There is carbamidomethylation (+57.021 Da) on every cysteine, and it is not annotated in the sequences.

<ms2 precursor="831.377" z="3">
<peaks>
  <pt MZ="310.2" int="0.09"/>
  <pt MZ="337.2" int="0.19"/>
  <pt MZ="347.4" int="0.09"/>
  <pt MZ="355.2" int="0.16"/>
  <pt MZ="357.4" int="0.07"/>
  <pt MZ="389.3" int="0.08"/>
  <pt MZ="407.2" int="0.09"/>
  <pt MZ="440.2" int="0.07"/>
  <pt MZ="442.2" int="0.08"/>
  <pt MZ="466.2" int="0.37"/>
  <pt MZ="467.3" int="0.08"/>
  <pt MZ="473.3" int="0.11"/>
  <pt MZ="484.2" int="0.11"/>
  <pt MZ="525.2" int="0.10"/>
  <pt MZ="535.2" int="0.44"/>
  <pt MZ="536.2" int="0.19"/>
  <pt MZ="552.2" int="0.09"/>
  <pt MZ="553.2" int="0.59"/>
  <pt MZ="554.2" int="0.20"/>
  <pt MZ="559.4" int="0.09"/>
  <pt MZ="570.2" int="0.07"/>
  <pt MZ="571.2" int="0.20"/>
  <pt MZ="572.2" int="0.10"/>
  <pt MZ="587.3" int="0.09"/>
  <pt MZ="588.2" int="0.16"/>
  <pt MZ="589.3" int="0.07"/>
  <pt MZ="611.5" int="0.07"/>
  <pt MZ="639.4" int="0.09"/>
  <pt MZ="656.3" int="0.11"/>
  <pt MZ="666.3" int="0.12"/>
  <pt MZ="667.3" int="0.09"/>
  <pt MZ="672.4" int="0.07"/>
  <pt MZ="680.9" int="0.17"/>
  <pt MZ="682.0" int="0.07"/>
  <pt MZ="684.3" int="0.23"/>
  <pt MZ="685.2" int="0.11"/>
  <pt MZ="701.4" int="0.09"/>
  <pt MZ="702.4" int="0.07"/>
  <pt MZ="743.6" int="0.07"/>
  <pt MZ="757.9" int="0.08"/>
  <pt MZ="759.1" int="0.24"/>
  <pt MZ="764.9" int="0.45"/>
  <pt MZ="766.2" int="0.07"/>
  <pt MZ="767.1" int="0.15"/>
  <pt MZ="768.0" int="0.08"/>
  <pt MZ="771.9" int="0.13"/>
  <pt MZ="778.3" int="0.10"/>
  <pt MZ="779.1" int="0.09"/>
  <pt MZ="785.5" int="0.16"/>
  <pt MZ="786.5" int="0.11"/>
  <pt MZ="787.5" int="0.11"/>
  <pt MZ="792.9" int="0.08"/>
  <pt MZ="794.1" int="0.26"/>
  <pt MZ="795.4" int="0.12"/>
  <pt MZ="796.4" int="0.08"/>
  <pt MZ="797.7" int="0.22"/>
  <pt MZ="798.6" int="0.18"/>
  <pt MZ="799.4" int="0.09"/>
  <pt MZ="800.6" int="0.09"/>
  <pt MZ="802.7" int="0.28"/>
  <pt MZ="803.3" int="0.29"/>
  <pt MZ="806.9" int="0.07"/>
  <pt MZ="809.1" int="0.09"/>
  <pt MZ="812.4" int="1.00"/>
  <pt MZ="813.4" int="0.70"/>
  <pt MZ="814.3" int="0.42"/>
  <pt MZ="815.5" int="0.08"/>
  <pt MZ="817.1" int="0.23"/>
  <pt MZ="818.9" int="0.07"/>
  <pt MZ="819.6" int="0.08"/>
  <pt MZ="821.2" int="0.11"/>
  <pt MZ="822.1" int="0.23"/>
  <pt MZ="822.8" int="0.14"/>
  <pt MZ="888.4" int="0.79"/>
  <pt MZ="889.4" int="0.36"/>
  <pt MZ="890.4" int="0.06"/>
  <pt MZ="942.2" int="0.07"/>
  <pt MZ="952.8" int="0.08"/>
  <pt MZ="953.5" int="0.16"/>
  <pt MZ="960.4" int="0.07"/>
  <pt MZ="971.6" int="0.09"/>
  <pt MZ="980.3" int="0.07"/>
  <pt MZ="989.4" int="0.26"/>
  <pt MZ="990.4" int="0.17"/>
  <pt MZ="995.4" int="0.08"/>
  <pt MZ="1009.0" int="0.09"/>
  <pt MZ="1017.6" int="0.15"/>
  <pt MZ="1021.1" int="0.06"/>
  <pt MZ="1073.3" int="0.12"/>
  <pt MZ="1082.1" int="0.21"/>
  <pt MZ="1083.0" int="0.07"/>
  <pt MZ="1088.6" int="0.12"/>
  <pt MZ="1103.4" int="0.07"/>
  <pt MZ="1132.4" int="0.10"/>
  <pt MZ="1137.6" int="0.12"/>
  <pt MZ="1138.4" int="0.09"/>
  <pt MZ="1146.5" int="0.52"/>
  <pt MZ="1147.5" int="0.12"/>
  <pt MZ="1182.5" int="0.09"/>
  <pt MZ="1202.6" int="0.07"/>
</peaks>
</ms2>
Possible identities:
- TVEEEKDEGDNEKTPEESEIGK | firm
Formula: C101H162N26O47 | Theoretical neutral mass: 2491.1086 Da | Explained intensity: 27% | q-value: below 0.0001 | Protein match: 5'-AMP-activated protein kinase subunit beta-1 (CGI_10016569, K1R5W2) | Protein's organism: Magallana gigas | Precursor neutral mass: 2491.109 Da | Order not fixed by the main ion series: T1-V2, K6-E8, G9-D10, N11-K13, P15-E17, S18-E19, I20-K22
Fragment matches: 888.4 is y8+, 989.4 is y9+, 680.9 is y12++, 767.1 is y14++, 952.8 is y17++, 1082.1 is y19++, 1146.5 is y20++, 764.9 is y20+++, 588.2 is b5+, 960.4 is b8+, 1132.4 is b10+, 980.3 is b17++, 1088.6 is b19++, 570.2 is b5-H2O+, 803.3 is b14++ or a7+, 971.6 is b17-H2O++ or y9-H2O+, 1017.6 is y18++ or b9+, 589.3 is b5+ iso1, 889.4 is y8+ iso1, 990.4 is y9+ iso1

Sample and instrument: Sample origin: Magallana gigas. Sample conditions: material: gill mitochondria; extract: phosphoprotein-enriched mitochondrial proteins. Protein digestion was performed with trypsin. Low-resolution MS/MS; allow 0.5 m/z on fragment masses.